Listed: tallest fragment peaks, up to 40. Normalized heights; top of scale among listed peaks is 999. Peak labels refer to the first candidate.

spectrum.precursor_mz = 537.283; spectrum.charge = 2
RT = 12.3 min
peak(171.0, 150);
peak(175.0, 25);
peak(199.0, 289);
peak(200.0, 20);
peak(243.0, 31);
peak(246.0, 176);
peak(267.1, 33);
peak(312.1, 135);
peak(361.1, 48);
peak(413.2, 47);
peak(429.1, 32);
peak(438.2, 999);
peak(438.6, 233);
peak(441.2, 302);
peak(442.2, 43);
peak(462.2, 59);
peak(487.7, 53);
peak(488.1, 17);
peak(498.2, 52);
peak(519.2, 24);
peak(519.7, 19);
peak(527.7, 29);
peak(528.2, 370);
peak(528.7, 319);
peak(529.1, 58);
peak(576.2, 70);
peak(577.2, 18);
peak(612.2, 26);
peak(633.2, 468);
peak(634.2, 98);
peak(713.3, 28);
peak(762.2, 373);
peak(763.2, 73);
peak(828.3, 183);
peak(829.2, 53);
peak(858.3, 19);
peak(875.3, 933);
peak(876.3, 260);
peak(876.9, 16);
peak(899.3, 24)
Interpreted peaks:
m/z 312.1: y2 or b3
m/z 413.2: y3
m/z 441.2: y7-18^2 or b8-18^2
m/z 528.2: p-18^2
m/z 762.2: y6 or b7
Best match: SSHLHVTHR
Estimated confidence: 60%
Runners-up: anything else 40%
Observed mass: 1072.551 Da

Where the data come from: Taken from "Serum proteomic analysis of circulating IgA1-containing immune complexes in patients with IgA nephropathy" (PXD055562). The origin of the sample is Homo sapiens. Digestion was done with trypsin. The spectra come from LTQ Orbitrap Velos, and fragmentation was by CID. Fragment tolerance: 0.5 m/z.